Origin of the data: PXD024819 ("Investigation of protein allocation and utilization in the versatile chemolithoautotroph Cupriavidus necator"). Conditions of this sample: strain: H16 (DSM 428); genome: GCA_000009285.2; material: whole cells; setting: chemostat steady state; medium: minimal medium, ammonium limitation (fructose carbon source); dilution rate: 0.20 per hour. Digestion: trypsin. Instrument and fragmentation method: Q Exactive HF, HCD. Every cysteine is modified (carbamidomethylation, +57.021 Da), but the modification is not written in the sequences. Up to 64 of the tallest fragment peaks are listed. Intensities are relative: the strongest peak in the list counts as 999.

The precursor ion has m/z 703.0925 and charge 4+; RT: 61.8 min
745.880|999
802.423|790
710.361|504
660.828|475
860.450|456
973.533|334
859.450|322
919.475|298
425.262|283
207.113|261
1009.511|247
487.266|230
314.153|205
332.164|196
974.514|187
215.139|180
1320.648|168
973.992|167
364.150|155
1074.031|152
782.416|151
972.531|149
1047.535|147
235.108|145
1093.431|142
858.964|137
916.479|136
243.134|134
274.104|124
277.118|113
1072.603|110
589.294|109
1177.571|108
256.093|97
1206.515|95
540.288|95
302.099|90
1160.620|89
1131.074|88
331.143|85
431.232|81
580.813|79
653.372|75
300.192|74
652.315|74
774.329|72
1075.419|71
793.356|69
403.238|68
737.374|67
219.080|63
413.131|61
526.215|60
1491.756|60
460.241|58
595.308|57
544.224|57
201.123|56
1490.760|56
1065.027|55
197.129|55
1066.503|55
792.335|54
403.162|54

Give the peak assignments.
* 425.262 = y3
* 540.288 = y4
* 653.372 = y5
* 782.416 = y6
* 919.475 = y7
* 460.241 = y7^2
* 1047.535 = y8
* 1160.620 = y9
* 580.813 = y9^2
* 1320.648 = y10
* 660.828 = y10^2
* 710.361 = y11^2
* 1490.760 = y12
* 745.880 = y12^2
* 802.423 = y13^2
* 858.964 = y14^2
* 916.479 = y15^2
* 973.992 = y16^2
* 1009.511 = y17^2
* 1074.031 = y18^2
* 274.104 = b3
* 792.335 = b7
* 1093.431 = b10
* 1206.515 = b11
* 652.315 = y10-NH3^2
* 737.374 = y12-NH3^2
* 1065.027 = y18-H2O^2
* 256.093 = b3-H2O
* 403.162 = b4-H2O
* 774.329 = b7-H2O
* 1075.419 = b10-H2O
* 207.113 = internal-SF-CO
* 215.139 = internal-EL-CO
* 235.108 = internal-SF
* 243.134 = internal-EL
* 277.118 = internal-FE
* 302.099 = internal-ADD
* 331.143 = internal-AVC
* 364.150 = internal-ESF
* 1491.756 = y12+i

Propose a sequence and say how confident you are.
1. GESFELEADDLLAVCIQHEIDHLR: 0.99
Further peaks fit a co-eluting peptide: MSLVLGPAFPWGK, 2+, precursor 701.88. Ions: b2 219.080, b3 332.164, b4 431.232, y4 487.266, y8 859.450, y9 972.531